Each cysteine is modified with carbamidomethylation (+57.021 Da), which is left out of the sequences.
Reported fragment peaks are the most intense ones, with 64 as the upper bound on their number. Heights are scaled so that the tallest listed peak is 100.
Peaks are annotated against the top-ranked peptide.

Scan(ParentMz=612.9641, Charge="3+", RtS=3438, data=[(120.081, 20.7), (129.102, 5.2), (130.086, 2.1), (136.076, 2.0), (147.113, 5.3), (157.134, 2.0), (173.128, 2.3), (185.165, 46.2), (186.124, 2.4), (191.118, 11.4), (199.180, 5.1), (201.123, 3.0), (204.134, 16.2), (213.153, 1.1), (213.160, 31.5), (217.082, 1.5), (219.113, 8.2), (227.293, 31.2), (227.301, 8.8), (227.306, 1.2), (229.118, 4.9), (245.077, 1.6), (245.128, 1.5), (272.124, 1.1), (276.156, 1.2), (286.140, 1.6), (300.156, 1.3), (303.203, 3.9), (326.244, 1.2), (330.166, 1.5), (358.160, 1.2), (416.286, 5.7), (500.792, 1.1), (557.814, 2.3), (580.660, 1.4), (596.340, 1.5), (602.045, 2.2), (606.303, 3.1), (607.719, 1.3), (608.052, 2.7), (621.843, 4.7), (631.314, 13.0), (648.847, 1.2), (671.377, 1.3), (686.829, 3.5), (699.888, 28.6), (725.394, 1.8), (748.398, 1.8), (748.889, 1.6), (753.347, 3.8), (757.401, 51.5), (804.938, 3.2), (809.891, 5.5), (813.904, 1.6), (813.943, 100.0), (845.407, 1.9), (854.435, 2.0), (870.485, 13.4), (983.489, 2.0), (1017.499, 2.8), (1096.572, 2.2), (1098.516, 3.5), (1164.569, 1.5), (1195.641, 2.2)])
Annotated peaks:
* 147.11 = y1
* 276.16 = y2
* 725.39 = y6
* 854.44 = y7
* 1017.50 = y8
* 1164.57 = y9
* 631.31 = y10²⁺
* 753.35 = y12²⁺
* 809.89 = y13²⁺
* 845.41 = y14²⁺
* 219.11 = b2
* 129.10 = y1-H2O
* 130.09 = y1-NH3
* 330.17 = y3-NH3
* 686.83 = y11-H2O²⁺
* 191.12 = a2
* 120.08 = imm(F)
* 136.08 = imm(Y)
ID: FALDEPFYEHLQAEK
Est. probability: 99%
Mods: none; Calculated monoisotopic mass: 1835.8730 Da; Precursor mass error: -1.4 ppm; Explained intensity: 19%; Backbone bonds with an ion: 10 of 14; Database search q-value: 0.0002; Protein match: Thrombospondin-2 (THBS2, P35442); Position in protein: 173-187; Species: Homo sapiens; Termini: one end was not made by the enzyme; Residues whose order the peaks leave open: D4-E5, H10-A13

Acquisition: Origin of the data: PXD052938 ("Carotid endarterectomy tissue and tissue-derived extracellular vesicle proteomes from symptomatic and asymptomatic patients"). The sample was prepared from Homo sapiens. The protease here was trypsin. For these measurements the instrument was Orbitrap Exploris 480 and fragmentation was done by HCD.